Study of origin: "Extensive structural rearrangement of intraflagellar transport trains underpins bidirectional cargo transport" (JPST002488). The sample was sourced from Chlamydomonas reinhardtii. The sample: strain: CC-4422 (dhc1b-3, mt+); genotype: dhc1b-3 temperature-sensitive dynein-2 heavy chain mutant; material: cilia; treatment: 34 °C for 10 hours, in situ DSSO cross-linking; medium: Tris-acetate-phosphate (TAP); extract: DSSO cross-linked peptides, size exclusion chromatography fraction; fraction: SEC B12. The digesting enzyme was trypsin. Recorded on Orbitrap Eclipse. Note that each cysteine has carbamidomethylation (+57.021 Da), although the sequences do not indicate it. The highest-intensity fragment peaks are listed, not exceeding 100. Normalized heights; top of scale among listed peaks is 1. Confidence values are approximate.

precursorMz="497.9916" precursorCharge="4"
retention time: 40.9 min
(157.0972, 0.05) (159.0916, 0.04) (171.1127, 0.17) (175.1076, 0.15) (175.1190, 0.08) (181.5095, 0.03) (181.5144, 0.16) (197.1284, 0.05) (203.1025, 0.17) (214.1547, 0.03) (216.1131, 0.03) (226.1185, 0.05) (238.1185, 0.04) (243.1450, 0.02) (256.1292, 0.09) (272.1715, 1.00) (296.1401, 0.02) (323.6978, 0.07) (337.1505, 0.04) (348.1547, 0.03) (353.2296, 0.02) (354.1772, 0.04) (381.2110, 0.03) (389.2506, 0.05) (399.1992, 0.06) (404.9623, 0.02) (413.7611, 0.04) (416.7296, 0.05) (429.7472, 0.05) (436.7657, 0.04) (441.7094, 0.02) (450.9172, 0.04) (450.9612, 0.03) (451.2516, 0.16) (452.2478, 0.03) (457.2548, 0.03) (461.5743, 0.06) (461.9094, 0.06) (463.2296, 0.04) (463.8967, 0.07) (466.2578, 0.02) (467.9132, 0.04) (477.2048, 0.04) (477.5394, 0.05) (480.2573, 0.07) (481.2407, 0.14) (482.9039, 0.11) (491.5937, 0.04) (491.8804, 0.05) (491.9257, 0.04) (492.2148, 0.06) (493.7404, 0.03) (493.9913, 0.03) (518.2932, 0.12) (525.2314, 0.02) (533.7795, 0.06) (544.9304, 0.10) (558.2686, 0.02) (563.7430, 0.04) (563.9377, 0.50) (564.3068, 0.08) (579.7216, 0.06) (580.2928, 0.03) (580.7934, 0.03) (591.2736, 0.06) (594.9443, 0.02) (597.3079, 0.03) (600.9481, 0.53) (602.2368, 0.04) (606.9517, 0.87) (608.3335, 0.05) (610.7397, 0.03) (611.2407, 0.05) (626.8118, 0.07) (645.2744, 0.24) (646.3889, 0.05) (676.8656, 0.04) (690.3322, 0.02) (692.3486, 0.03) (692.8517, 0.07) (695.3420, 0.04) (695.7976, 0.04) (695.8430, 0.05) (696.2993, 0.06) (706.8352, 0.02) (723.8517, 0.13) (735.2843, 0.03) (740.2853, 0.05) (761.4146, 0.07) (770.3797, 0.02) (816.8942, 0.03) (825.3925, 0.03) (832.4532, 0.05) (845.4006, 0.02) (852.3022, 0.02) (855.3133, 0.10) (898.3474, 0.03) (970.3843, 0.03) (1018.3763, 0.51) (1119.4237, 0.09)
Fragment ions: y_1 +R 175.1190 | y_3 +IT 389.2506 | y_4 +E 518.2932 | y_5 +K 646.3889 | y_5++ 323.6978 | y_6 +D 761.4146 | y_6++ 381.2110 | y_7 +A 832.4532 | y_7++ 416.7296 | y_8++ +A 452.2478 | y_9++ +Y 533.7795 | y_11++ +AD 626.8118 | y_12++ +H 695.3420 | y_12+++ 463.8967 | y_13++ +G 723.8517 | y_13+++ 482.9039 | y_14++ +W 816.8942 | y_14+++ 544.9304 | y_15++ +G 845.4006 | y_15+++ 563.9377 | y_16+++ +E 606.9517 | b_2 +GL 171.1127 | parent-NH3++++ 493.7404 | immonium W 159.0916 | parent-NH3++++ isotope 493.9913 | y_12++ isotope 695.8430
Candidates, best first:
- GLEGWGHADYAADKEITR	0.99
Molecular formula: C87H129N25O29 | Theoretical neutral mass: 1987.9388 Da | Precursor error: -0.8 ppm | Explained intensity: 34% | Backbone bonds with an ion: 14 of 17 | Source protein: PUM-HD domain-containing protein (CHLRE_12g544700v5, A0A2K3D6L9) | Organism: Chlamydomonas reinhardtii | Residues the ladder does not order: G1-L2, A8-D9, I16-T17